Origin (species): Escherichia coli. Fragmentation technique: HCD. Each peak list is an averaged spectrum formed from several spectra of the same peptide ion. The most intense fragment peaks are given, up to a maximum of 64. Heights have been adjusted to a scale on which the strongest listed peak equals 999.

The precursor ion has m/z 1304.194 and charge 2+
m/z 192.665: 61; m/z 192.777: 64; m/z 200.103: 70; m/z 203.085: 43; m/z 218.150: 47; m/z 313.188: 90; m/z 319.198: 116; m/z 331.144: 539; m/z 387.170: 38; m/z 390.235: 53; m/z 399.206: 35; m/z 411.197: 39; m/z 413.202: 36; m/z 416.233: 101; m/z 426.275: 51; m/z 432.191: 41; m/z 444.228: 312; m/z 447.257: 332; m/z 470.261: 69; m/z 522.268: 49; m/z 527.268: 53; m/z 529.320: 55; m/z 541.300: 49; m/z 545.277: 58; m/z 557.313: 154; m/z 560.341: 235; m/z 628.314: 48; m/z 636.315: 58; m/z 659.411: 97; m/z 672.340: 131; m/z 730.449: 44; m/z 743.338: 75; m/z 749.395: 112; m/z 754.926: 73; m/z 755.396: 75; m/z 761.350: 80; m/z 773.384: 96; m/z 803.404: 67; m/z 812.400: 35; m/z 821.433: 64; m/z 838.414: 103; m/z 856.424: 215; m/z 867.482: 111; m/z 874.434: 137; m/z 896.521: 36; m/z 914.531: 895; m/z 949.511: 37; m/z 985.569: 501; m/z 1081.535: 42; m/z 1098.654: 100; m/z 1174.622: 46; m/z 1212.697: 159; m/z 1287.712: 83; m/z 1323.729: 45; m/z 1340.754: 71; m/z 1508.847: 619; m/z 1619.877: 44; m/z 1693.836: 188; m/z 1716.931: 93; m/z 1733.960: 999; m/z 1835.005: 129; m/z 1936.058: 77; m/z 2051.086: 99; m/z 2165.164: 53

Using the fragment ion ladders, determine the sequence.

Charge 2+ and m/z 1304.194 put the neutral mass of the precursor at 2606.373 Da.

y ladder (C-terminus first), start = water + proton (19.018):
y2 218.150: +199.132 = a gap consistent with A + K
y3 319.198: +101.048 = T
y4 390.235: +71.037 = A
y5 447.257: +57.022 = G
y6 560.341: +113.084 = L/I
y7 659.411: +99.070 = V
y8 730.449: +71.038 = A
y10 914.531: +184.082 = a gap consistent with P + S
y11 985.569: +71.038 = A
y12 1098.654: +113.085 = L/I
y13 1212.697: +114.043 = N
y14 1340.754: +128.057 = Q
y16 1508.847: +168.093 = a gap consistent with A + P
y18 1733.960: +225.113 = a gap consistent with P + Q
y19 1835.005: +101.045 = T
y20 1936.058: +101.053 = T
y21 2051.086: +115.028 = D
How far from the last y ion to MH+? 556.29 = an unresolved gap

b ions: N-terminus first, starting mass one proton (1.007):
b2 203.085: +202.078 = a gap consistent with A + M, or C + V, or D + S, or T + T
b3 331.144: +128.059 = Q
b4 444.228: +113.084 = L/I
b5 557.313: +113.085 = L/I
b6 672.340: +115.027 = D
b7 773.384: +101.044 = T
b8 874.434: +101.050 = T

Putting the steps together: [gap 202.078]QLLDTT[gap 225.113][gap 168.093]QNLA[gap 184.082]AVLGAT[gap 199.132]. This is not a full sequence. I and L are not distinguished.

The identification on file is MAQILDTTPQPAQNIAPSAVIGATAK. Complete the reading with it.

202.078 Da is MA, whose residues add up to 202.078.
225.113 Da is PQ, whose residues add up to 225.111.
168.093 Da is PA, whose residues add up to 168.090.
184.082 Da is PS, whose residues add up to 184.085.
199.132 Da is AK, whose residues add up to 199.132.
The peptide's calculated mass is 2606.374 Da.

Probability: 99%
Fragment ions: {"int. AQ": 200.103, "b2": 203.085, "y2": 218.150, "int. AQI": 313.188, "y3": 319.198, "b3": 331.144, "y4": 390.235, "int. PAQN": 411.197, "a4": 416.233, "int. AQIL": 426.275, "b4": 444.228, "y5": 447.257, "int. QILD": 470.261, "int. PQPAQ": 522.268, "a5": 529.320, "b5": 557.313, "y6": 560.341, "int. PQPAQN": 636.315, "y7": 659.411, "b6": 672.340, "y8": 730.449, "y16(2+)": 754.926, "b7": 773.384, "b8-H2O": 856.424, "y18(2+)": 867.482, "b8": 874.434, "y10-H2O": 896.521, "y10": 914.531, "y11": 985.569, "b10-H2O": 1081.535, "y12": 1098.654, "y13": 1212.697, "y14-NH3": 1323.729, "y14": 1340.754, "y16": 1508.847, "y17-NH3": 1619.877, "y18-NH3": 1716.931, "y18": 1733.960, "y19": 1835.005, "y20": 1936.058, "y21": 2051.086}